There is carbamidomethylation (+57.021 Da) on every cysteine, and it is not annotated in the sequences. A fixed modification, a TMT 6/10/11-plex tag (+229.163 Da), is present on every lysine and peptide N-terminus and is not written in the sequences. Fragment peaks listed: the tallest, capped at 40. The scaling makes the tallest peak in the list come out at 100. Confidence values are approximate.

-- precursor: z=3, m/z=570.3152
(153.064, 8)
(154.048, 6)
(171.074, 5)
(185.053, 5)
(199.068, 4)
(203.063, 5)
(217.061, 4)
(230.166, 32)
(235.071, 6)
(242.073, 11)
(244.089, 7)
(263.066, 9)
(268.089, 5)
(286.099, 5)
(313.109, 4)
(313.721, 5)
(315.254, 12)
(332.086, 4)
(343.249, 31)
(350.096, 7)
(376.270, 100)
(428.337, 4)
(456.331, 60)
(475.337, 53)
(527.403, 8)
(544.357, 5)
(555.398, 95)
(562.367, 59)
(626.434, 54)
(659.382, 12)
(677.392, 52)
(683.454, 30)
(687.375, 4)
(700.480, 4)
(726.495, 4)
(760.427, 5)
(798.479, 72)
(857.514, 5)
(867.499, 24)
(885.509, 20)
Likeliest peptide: ILVAGDSM[Oxidation]DSVK (99%)
Modifications: oxidation on M8; Chemical formula: C68[13C]8H131N15[15N]2O24S; Explained intensity: 92%; Backbone bonds with an ion: 11 of 11; Protein: AP-2 complex subunit alpha-1 (Ap2a1, P17426); Position in protein: 154-165; Species: Mus musculus; Observed mass: 1707.924 Da; Stretches of unproven order: none
Peak labels:
(153.064, 8) [?]
(154.048, 6) [?]
(171.074, 5) [?]
(185.053, 5) [internal DS-18]
(199.068, 4) [?]
(203.063, 5) [internal DS]
(217.061, 4) [internal SM[Oxidation]-18]
(230.166, 32) [tag ion]
(235.071, 6) [internal SM[Oxidation]]
(242.073, 11) [?]
(244.089, 7) [internal AGD]
(263.066, 9) [internal M[Oxidation]D]
(268.089, 5) [?]
(286.099, 5) [?]
(313.109, 4) [?]
(313.721, 5) [?]
(315.254, 12) [a1]
(332.086, 4) [internal DSM[Oxidation]-18]
(343.249, 31) [b1]
(350.096, 7) [internal DSM[Oxidation]]
(376.270, 100) [y1]
(428.337, 4) [a2]
(456.331, 60) [b2]
(475.337, 53) [y2]
(527.403, 8) [a3]
(544.357, 5) [y3-18]
(555.398, 95) [b3]
(562.367, 59) [y3]
(626.434, 54) [b4]
(659.382, 12) [y4-18]
(677.392, 52) [y4]
(683.454, 30) [b5]
(687.375, 4) [?]
(700.480, 4) [?]
(726.495, 4) [?]
(760.427, 5) [y5-64]
(798.479, 72) [b6]
(857.514, 5) [a7]
(867.499, 24) [b7-18]
(885.509, 20) [b7]

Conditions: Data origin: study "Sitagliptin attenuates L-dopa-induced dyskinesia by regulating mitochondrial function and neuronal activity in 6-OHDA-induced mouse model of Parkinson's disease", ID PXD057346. The sample derives from Mus musculus. Proteolysis: trypsin. The measurements used Orbitrap Exploris 240 as the mass spectrometer and HCD for fragmentation.